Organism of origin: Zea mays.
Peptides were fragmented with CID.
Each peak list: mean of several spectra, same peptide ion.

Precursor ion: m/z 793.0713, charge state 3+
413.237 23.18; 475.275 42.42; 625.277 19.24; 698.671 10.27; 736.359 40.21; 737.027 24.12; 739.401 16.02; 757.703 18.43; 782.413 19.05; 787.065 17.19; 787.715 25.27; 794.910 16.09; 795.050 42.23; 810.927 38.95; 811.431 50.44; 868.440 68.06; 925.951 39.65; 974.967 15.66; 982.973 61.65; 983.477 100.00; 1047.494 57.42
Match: LGLENDDGSEDAVLPPRPVLDR
P(correct): 0.90
Calculated monoisotopic mass: 2376.1921 Da; Bonds covered: 8 of 21; Order not fixed by the main ion series: L1-G2, S9-L14, P15-R22
Ions assigned: 413.237 is b4 | 475.275 is y8 2+ | 625.277 is b6-NH3 | 698.671 is y19 3+ | 736.359 is y20 3+ | 782.413 is y14 2+ | 810.927 is y15 2+ | 811.431 is y15 2+ iso1 | 868.440 is y16 2+ | 925.951 is y17 2+ | 982.973 is y18 2+ | 983.477 is y18 2+ iso1 | 1047.494 is y19 2+